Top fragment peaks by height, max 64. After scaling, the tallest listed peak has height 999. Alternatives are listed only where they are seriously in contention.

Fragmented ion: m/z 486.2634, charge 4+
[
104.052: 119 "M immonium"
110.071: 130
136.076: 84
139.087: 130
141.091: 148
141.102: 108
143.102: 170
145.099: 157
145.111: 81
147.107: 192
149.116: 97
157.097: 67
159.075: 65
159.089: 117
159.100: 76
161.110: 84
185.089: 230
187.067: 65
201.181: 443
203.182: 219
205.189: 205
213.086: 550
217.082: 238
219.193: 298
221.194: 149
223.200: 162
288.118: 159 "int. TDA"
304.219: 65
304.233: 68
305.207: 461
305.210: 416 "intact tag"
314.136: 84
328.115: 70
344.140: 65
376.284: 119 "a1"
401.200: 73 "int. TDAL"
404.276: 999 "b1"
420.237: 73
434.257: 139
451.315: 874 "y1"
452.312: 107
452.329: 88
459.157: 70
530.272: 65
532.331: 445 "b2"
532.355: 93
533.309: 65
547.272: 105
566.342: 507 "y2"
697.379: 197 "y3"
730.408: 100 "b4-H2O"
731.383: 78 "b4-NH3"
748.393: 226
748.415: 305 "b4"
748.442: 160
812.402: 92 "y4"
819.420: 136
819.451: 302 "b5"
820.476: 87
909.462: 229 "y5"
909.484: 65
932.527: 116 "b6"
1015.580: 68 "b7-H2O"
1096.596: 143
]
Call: (itraq8)-VQTDALTPDMDK(itraq8)
Assignment confidence: 99%
Mods: an iTRAQ 8-plex tag on the N-terminus and an iTRAQ 8-plex tag on K12; Calculated monoisotopic mass: 1941.0339 Da; Mass error: -4.8 ppm; Intensity explained: 44%; Bond coverage: 10 of 11; Precursor neutral mass: 1941.024 Da; Stretches of unproven order: T3-D4

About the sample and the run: Sample: Arachis hypogaea. Digestion enzyme: trypsin. The instrument in this experiment was TripleTOF 5600.